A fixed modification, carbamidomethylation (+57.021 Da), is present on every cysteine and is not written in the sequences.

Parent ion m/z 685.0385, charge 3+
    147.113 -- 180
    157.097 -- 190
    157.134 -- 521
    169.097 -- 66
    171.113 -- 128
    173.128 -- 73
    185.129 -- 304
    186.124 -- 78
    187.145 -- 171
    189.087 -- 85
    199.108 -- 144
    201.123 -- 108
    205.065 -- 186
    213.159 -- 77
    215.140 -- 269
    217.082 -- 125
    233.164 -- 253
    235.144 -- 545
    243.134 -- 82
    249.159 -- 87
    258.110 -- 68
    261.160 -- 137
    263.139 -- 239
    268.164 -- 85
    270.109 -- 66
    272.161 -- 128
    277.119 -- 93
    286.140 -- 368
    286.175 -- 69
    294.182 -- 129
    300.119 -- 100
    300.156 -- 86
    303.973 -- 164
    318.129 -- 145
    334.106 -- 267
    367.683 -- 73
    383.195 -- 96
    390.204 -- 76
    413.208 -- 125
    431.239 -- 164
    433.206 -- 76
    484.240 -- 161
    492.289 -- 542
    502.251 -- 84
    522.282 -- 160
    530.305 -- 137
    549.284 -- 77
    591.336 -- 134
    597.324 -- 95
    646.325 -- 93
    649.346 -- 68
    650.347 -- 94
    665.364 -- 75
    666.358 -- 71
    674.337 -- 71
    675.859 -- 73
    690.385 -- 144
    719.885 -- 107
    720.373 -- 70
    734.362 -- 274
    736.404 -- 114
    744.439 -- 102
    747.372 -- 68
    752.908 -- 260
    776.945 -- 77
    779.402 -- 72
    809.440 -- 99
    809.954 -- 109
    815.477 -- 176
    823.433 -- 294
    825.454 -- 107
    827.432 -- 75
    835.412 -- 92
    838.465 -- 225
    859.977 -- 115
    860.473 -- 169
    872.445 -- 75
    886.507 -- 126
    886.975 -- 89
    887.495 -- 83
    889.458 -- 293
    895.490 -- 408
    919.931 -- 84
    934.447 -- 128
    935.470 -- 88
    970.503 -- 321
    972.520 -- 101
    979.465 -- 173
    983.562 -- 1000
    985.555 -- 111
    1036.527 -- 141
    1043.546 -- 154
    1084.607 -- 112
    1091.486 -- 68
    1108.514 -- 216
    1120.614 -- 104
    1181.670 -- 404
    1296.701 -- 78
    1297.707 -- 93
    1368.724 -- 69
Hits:
1) AISETLAADPTPAATIVHFK	confident
Molecular formula: C93H149N23O29
Precursor error: +2.2 ppm
Intensity explained: 35%
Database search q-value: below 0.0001
Observed mass: 2052.094 Da
Stretches of unproven order: A1-I2, E4-T5, T15-I16
Matched peaks: y1 +K = 147.113 | y2 +F = 294.182 | y3 +H = 431.239 | y4 +V = 530.305 | y6 +TI = 744.439 | y7 +A = 815.477 | y8 +A = 886.507 | y9 +P = 983.562 | y9^2 = 492.289 | y10 +T = 1084.607 | y11 +P = 1181.670 | y11^2 = 591.336 | y12 +D = 1296.701 | y14^2 +AA = 719.885 | b2 +AI = 185.129 | b3 +S = 272.161 | b5 +ET = 502.251 | b9 = 872.445 | y13-17^2 = 675.859 | b4-18 = 383.195 | b5-18 = 484.240 | b6-18 = 597.324 | a2 = 157.134 | internal-AAD = 258.110 | internal-TLA-18 = 268.164 | internal-TLA = 286.175 | internal-SET-18 = 300.119 | internal-SET = 318.129 | y12 13C = 1297.707
Likely also present: VGEIFSAAGAAFTK (2+, m/z 684.86): b2 = 157.097 | b3 = 286.140 | y7 = 665.364 | y8 = 736.404 | y9 = 823.433 | y10 = 970.503

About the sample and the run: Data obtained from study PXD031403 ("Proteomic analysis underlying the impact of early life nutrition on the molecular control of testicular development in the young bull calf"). Organism(s): Bos taurus. Sample details: material: testes parenchyma. Proteolysis: trypsin. Acquisition: HCD on Q Exactive.